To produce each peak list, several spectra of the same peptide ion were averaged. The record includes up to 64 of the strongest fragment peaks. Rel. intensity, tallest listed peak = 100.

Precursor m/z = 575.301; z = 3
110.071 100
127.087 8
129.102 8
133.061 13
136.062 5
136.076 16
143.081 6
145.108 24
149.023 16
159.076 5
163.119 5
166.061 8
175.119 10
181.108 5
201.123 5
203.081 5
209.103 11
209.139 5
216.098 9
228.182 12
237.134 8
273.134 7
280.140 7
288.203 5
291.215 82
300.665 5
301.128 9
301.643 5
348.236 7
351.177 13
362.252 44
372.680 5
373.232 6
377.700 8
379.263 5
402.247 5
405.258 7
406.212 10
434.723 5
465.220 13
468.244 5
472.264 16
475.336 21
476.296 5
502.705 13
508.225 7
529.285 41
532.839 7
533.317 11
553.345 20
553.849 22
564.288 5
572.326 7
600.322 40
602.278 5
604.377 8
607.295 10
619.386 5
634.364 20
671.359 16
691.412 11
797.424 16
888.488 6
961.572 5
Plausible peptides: {"[iTRAQ4plex]-AGGAAGAATGGM[Oxidation]SEIAK[iTRAQ4plex]": "secure, 99%"}
Molecular formula: C65[13C]6H122N20[15N]2O25S | Theoretical neutral mass: 1722.8814 Da | Matched intensity: 38% | Cleavages seen: 9 of 16
Peaks accounted for: 145.108 (intact tag) | 216.098 (int. TGG) | 291.215 (y1) | 362.252 (y2) | 472.264 (b5) | 475.336 (y3) | 529.285 (b6) | 572.326 (a7) | 600.322 (b7) | 604.377 (y4) | 671.359 (b8) | 691.412 (y5) | 888.488 (y8-CH4SO)

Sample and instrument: Sample species: Plasmodium falciparum. Spectra were acquired by HCD fragmentation.